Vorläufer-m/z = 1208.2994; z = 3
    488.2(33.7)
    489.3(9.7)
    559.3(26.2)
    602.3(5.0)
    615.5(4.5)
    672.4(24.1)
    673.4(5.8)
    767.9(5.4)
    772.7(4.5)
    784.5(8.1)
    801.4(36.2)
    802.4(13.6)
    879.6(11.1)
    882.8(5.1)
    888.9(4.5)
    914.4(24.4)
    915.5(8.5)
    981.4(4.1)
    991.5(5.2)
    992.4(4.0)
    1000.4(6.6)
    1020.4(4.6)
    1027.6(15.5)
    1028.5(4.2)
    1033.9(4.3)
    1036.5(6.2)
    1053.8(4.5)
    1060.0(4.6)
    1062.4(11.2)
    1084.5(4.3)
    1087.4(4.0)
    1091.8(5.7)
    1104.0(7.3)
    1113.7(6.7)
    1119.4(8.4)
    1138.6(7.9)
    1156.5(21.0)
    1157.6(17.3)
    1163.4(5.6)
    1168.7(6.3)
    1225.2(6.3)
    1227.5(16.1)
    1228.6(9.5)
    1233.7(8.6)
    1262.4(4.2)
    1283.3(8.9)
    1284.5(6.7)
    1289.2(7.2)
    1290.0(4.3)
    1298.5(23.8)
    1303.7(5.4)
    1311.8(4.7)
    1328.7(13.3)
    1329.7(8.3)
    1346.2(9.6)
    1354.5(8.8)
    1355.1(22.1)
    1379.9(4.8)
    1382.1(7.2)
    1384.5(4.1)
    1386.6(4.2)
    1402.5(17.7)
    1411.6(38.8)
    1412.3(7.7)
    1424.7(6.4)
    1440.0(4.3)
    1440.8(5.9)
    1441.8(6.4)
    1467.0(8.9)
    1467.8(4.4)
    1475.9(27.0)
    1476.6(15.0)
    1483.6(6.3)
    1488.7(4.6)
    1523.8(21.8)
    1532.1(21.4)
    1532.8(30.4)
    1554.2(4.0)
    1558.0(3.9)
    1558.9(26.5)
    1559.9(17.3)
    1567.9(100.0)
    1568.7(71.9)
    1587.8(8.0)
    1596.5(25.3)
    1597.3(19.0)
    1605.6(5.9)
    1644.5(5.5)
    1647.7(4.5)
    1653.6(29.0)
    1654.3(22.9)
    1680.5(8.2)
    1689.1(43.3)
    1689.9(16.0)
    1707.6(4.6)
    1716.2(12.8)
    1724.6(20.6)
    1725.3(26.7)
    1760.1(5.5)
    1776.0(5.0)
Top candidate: GNYSERVGAGAPVYLAAVLEYLTAEILELAGNAAR via the M+1 peak, very likely
Modifications: none
Theoretical neutral mass: 3620.8839 Da
Explained intensity: 58%
Order not shown by the fragments: G1-G10, P12-L15, A17-V18, L19-Y21, T23-A24
Annotated peaks: 1567.9 (b30(2+)) | 1689.1 (b33(2+)) | 1411.6 (b27(2+)) | 801.4 (y8) | 488.2 (y5) | 1653.6 (b32(2+)) | 1475.9 (b28(2+)) | 1558.9 (b30-H2O(2+)) | 559.3 (y6) | 1596.5 (b31(2+)) | 914.4 (y9) | 672.4 (y7) | 1298.5 (b25(2+)) | 1355.1 (b26(2+)) | 1523.8 (b29-NH3(2+) or b29-H2O(2+)) | 1532.1 (b29(2+)) | 1156.5 (y11) | 1724.6 (b34(2+)) | 1157.6 (y11 isotope) | 1027.6 (y10) | 802.4 (y8 isotope) | 1328.7 (y13) | 1062.4 (b11) | 879.6 (b18-H2O(2+)) | 489.3 (y5 isotope) | 1346.2 (b26-NH3(2+) or b26-H2O(2+)) | 1233.7 (b24(2+)) | 915.5 (y9 isotope) | 1329.7 (y13 isotope) | 1289.2 (b25-H2O(2+)) | 1441.8 (y14) | 1424.7 (y14-NH3) | 1605.6 (b16) | 673.4 (y7 isotope) | 767.9 (b15(2+)) | 991.5 (b10) | 1776.0 (b18) | 1311.8 (y13-NH3) | 1028.5 (y10 isotope) | 992.4 (b10 isotope)

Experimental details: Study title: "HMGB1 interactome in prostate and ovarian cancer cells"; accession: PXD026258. Organism(s): Homo sapiens. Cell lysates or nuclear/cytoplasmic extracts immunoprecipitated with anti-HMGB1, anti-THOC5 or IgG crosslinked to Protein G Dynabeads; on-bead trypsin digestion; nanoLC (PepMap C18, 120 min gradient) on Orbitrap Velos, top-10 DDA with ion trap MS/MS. Recorded for this sample: material: cancer cells. The enzyme used for digestion was trypsin. Mass spectrometer LTQ Orbitrap Velos, fragmentation CID. Fragment m/z values are accurate only to about 0.5.